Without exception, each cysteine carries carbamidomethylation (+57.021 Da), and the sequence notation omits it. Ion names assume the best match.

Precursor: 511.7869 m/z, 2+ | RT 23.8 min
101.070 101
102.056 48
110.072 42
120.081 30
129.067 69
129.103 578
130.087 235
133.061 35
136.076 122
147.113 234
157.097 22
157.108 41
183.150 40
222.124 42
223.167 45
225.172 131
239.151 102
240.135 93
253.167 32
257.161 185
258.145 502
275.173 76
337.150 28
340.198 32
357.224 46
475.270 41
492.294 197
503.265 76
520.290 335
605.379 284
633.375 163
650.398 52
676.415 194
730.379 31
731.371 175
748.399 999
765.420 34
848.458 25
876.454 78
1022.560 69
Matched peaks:
ion	m/z
immonium Q	101.070
y1-H2O	129.103
y1-NH3	130.087
immonium Y	136.076
y1	147.113
b2-NH3	253.167
y2-H2O	257.161
y2-NH3	258.145
y2	275.173
b3-NH3	340.198
b3	357.224
a4	492.294
precursor-NH3 2+	503.265
b4	520.290
a5	605.379
b5	633.375
b6-H2O	730.379
b6-NH3	731.371
b6	748.399
y7-H2O	848.458
b7	876.454
precursor	1022.560
What it could be:
#1 RISYIDQK, secure, 99%
Modifications: none | Chemical formula: C45H75N13O14 | Precursor mass error: +3.5 ppm | Share of listed intensity explained: 81% | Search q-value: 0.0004 | From protein: Uncharacterized protein TP-0789 domain-containing protein (HMPREF9195_01203, A0AA87NMH0) | Residues the ladder does not order: R1-S3

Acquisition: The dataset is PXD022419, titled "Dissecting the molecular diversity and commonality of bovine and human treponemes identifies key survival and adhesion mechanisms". Sample conditions: organism: Treponema sp. T19; material: cell pellet. The peptides result from digestion with trypsin. Instrument for these spectra: Q Exactive.